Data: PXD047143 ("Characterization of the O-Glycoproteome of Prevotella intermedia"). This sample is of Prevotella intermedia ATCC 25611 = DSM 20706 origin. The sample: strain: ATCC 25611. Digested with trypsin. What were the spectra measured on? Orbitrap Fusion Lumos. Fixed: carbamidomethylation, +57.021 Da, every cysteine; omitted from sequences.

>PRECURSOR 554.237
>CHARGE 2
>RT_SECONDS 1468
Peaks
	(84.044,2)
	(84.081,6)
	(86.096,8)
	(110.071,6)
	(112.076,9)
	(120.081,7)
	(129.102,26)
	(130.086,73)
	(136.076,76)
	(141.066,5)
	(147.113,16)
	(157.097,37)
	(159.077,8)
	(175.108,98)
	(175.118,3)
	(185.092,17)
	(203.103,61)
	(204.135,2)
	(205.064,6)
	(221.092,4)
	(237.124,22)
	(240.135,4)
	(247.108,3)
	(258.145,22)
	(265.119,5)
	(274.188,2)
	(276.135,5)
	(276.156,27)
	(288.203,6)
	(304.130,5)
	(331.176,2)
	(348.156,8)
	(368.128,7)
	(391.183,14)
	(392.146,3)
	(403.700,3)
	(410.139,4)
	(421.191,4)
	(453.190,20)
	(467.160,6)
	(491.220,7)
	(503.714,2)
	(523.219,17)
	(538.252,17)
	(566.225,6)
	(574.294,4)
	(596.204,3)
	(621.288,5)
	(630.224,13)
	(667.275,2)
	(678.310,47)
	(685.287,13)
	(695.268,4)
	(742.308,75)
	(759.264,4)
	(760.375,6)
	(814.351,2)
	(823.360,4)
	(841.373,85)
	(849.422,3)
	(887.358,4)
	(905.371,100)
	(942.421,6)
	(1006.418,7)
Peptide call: TTYGM(ox)FDEK (prob. 99%)
PTMs: oxidation on M5 | Backbone bonds with an ion: 8 of 8 | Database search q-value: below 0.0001 | Observed mass: 1106.459 Da | Order not fixed by the main ion series: none
Peak assignments: 84.044 imm E-H2O, 84.081 imm K-NH3, 120.081 imm F, 129.102 y1-H2O, 130.086 y1-NH3, 136.076 imm Y, 147.113 y1, 175.108 a2, 185.092 b2-H2O, 203.103 b2, 205.064 int. GM(ox), 221.092 int. YG, 237.124 int. TY-CO, 247.108 int. TY-H2O, 258.145 y2-H2O, 265.119 int. TY, 276.156 y2, 348.156 b3-H2O, 368.128 int. YGM(ox), 391.183 y3, 392.146 int. FDE, 410.139 int. M(ox)FD, 421.191 y7-CH4SO²⁺, 453.190 y7²⁺, 467.160 int. GM(ox)FD, 503.714 y8²⁺, 538.252 y4, 621.288 y5-CH4SO, 667.275 y5-H2O, 678.310 y6-CH4SO, 685.287 y5, 742.308 y6, 841.373 y7-CH4SO, 887.358 y7-H2O, 905.371 y7, 942.421 y8-CH4SO, 1006.418 y8